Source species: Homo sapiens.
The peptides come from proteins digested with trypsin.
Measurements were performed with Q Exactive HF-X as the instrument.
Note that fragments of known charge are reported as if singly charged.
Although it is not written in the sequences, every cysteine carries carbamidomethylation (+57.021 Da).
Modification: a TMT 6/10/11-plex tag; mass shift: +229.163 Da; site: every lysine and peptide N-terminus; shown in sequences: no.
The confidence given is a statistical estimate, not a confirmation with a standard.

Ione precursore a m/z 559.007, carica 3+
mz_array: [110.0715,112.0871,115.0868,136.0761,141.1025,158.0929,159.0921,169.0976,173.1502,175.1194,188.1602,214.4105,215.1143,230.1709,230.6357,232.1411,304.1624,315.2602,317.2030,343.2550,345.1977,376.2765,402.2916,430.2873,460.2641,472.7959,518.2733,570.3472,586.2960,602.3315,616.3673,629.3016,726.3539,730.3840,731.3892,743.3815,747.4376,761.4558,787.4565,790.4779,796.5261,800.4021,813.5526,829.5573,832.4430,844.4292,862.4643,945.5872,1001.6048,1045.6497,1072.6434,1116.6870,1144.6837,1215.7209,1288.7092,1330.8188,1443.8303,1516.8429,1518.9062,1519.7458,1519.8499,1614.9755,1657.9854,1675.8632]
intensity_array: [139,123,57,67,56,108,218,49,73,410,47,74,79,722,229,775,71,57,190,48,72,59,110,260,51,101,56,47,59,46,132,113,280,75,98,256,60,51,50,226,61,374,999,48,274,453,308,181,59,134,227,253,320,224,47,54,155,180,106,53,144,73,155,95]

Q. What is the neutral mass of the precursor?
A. 1673.999 Da [(m/z − 1.00728) × 3].

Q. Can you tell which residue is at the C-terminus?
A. Arginine (R)

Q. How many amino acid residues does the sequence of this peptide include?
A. Number of residues: 10.

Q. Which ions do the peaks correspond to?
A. 112.09: Imm-R-17 | 158.09: y1-17 | 175.12: y1 | 230.17: whole tag | 317.20: a1 | 345.20: b1 | 518.27: int VFRD | 747.44: b4 | 796.53: y5-17 | 813.55: y5 | 862.46: b5 | 1330.82: y9

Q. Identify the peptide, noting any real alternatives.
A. DVFRDPALKR [99%]

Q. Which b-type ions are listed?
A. b1, b4 and b5.

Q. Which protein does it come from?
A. Large ribosomal subunit protein eL27 (RPL27, P61353), residues 99 to 108.

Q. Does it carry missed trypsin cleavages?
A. Number missed: 2, directly after R4 and K9.